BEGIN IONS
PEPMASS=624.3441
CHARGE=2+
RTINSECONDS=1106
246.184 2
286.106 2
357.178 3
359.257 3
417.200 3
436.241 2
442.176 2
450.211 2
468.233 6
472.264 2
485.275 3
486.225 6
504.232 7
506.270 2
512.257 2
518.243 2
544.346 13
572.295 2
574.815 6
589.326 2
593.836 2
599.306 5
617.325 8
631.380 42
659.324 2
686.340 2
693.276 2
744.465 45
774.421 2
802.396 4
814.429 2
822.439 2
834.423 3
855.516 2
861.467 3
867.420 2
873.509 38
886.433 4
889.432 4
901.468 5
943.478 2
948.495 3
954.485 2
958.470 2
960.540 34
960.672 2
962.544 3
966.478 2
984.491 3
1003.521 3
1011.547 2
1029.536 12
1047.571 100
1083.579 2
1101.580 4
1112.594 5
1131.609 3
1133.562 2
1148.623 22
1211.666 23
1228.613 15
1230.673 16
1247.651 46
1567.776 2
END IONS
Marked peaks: y2 +VK (246.184); y5 +GQL (544.346); y6 +S (631.380); y7 +L (744.465); y8 +E (873.509); y9 +S (960.540); y10 +S (1047.571); y11 +T (1148.623); y11++ (574.815); b5 (504.232); b9 (889.432); b11 +LV (1101.580); y9-NH3++ (472.264); b4-H2O (357.178); b5-H2O (486.225); b6-H2O (599.306); b7-H2O (686.340); b11-H2O (1083.579); int. SSEL (417.200)
Rank 1: VTSSELSGQLVK
Confidence: 99%
PTMs: none
Precursor mass error: -2.6 ppm
Intensity explained: 61%
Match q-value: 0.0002
Precursor neutral mass: 1246.674 Da
Order not shown by the fragments: G8-Q9

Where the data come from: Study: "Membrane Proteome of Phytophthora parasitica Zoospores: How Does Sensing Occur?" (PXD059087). Biological source: Phytophthora nicotianae. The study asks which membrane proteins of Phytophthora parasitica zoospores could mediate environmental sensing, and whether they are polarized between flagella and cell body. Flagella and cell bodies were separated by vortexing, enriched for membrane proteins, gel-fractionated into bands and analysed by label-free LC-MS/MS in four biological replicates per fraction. Proteins were subjected to digestion with trypsin. Mass spectrometer: timsTOF Pro.